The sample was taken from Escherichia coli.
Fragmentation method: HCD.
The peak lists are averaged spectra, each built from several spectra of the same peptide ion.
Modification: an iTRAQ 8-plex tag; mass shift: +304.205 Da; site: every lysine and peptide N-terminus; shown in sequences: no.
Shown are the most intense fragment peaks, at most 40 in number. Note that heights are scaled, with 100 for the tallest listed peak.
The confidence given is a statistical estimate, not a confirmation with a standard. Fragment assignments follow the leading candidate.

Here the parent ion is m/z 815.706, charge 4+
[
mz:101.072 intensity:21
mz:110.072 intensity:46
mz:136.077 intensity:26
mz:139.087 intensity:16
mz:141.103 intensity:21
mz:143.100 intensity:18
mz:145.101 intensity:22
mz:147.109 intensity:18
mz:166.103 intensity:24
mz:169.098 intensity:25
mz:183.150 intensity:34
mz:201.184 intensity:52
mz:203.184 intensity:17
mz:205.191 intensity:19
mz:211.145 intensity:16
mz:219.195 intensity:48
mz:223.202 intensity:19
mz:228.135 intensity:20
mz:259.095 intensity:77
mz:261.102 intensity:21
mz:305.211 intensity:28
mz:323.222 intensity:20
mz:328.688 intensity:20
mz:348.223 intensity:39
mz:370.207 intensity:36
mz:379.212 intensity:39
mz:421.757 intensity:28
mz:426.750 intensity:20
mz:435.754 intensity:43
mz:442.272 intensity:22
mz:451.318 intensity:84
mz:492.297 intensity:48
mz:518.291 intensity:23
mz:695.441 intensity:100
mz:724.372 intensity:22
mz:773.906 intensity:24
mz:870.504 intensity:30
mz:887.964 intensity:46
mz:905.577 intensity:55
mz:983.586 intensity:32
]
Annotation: 451.318: y1; 695.441: y3; 348.223: y3 2+; 905.577: y5; 442.272: b1; 328.688: b3 2+; 379.212: b4 2+; 870.504: b5; 435.754: b5 2+; 983.586: b6; 492.297: b6 2+; 370.207: b4-H2O 2+; 426.750: b5-H2O 2+; 141.103: int. AP-CO; 169.098: int. AP; 183.150: int. PL-CO; 211.145: int. PL; 228.135: int. LN; 101.072: Q immonium; 110.072: H immonium; 305.211: whole tag
Candidate sequences:
1) HVDTILLEN(+0.98)GTLNLTDQTAPLPFK | likely, 75%
2) HVDTILLENGTLN(+0.98)LTDQTAPLPFK | long shot, 15%
Protein match: AsmA family protein YicH (yicH, P31433)
Residues: 97-120